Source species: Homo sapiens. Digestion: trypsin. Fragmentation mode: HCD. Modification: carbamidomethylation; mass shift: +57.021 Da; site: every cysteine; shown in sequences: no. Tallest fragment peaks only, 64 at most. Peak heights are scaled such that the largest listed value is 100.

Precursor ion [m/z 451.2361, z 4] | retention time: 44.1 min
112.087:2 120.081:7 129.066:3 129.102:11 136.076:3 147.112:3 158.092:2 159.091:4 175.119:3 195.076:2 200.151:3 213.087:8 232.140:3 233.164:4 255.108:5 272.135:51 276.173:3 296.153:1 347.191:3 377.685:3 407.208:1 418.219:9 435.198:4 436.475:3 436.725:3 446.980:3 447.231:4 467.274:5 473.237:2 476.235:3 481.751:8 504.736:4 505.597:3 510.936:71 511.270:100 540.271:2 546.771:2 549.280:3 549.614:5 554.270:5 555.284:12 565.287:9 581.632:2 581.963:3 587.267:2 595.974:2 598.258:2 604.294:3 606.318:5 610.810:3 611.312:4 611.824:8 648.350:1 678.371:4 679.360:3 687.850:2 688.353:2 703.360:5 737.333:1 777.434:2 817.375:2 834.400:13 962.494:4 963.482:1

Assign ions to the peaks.
m/z 175.119: y1 +R
m/z 232.140: y2 +G
m/z 418.219: y3 +W
m/z 565.287: y4 +F
m/z 678.371: y5 +L
m/z 777.434: y6 +V
m/z 467.274: y7^2 +R
m/z 606.318: y9^2 +YD
m/z 510.936: y11^3 +YR
m/z 549.280: y12^3 +D
m/z 272.135: b2 +RD
m/z 435.198: b3 +Y
m/z 296.153: b4^2 +R
m/z 377.685: b5^2 +Y
m/z 158.092: y1-NH3
m/z 255.108: b2-NH3
m/z 737.333: b5-NH3
m/z 504.736: b7-NH3^2
m/z 554.270: b8-NH3^2
m/z 610.810: b9-NH3^2
m/z 446.980: precursor-NH3^4
m/z 598.258: internal DYRY
m/z 112.087: R-NH3 immonium
m/z 120.081: F immonium
m/z 136.076: Y immonium
m/z 159.091: W immonium
m/z 447.231: precursor-NH3^4 13C
m/z 511.270: y11^3 13C
m/z 549.614: y12^3 13C
m/z 611.312: b9-NH3^2 13C

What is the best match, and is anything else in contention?
1. RDYRYDRVLFWGR 0.99

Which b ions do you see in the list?
b2, b3, b4 and b5.